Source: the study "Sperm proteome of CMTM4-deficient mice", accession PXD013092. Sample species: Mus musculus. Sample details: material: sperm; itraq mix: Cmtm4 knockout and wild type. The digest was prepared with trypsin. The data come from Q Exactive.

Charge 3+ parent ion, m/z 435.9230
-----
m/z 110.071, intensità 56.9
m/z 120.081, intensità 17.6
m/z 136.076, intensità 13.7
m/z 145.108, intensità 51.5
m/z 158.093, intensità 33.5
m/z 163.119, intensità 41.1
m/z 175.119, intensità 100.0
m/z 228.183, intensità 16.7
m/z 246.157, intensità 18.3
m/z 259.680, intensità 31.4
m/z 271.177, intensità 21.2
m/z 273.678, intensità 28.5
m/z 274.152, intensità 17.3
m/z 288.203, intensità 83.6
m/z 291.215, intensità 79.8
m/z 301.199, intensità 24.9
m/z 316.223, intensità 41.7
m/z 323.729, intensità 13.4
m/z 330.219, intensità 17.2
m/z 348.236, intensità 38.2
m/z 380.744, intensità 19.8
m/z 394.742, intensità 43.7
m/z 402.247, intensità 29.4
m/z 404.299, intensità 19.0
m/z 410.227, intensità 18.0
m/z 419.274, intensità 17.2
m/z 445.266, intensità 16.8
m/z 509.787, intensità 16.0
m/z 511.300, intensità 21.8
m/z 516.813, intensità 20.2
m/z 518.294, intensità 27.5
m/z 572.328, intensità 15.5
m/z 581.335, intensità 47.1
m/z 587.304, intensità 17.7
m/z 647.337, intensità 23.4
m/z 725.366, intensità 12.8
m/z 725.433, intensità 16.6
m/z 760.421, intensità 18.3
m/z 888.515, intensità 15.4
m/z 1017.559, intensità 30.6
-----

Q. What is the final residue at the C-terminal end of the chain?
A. Arginine, symbol R.

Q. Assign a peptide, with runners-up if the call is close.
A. [iTRAQ4plex]-EK[iTRAQ4plex]IETELR
Confidence: 0.99
Could also be: none in contention

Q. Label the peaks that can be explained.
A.
- y1 +R, 175.119
- y2 +L, 288.203
- y4 +TE, 518.294
- y5 +E, 647.337
- y6 +I, 760.421
- y7(2+) +K[iTRAQ4plex], 516.813
- b1 +[iTRAQ4plex]-E, 274.152
- b2(2+) +K[iTRAQ4plex], 273.678
- b3(2+) +I, 330.219
- b4(2+) +E, 394.742
- b5(2+) +T, 445.266
- b6(2+) +E, 509.787
- y1-NH3, 158.093
- y2-NH3, 271.177
- a1, 246.157
- whole tag, 145.108